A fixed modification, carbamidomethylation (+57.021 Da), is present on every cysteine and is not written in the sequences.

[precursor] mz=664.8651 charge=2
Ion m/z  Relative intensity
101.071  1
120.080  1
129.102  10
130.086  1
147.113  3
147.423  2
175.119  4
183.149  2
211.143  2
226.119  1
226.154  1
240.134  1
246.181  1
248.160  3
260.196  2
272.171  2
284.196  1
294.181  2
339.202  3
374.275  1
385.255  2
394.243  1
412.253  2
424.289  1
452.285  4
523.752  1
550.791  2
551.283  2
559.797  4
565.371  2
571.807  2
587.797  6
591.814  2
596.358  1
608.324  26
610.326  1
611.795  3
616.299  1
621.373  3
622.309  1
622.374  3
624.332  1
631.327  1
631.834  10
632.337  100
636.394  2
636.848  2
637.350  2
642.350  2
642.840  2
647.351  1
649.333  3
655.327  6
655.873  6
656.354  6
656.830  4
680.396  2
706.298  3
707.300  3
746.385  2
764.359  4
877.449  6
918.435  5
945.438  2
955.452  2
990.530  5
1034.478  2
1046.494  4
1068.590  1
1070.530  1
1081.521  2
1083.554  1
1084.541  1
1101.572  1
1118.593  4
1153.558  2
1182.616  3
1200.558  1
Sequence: LPQLLDCDKVK, probability 99%
Theoretical neutral mass: 1327.7170 Da; Share of listed intensity explained: 33%; Backbone bonds with an ion: 9 of 10
Annotated peaks:
101.071 → imm Q
129.102 → y1-H2O
130.086 → y1-NH3
147.113 → y1
183.149 → a2
211.143 → b2
246.181 → y2
339.202 → b3
374.275 → y3
424.289 → a4
452.285 → b4
550.791 → y9-H2O^2
551.283 → y9-NH3^2
559.797 → y9^2
565.371 → b5
591.814 → b10^2
608.324 → y10^2
631.327 → y5-H2O
649.333 → y5
656.354 → precursor-NH3^2
680.396 → b6
764.359 → y6
877.449 → y7
955.452 → b8
990.530 → y8
1083.554 → b9
1118.593 → y9
1182.616 → b10

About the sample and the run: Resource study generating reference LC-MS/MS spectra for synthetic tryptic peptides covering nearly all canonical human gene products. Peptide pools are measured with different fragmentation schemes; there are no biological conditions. Recorded for this sample: run type: standard. Fragmentation mode: HCD. The peptides are synthetic standards.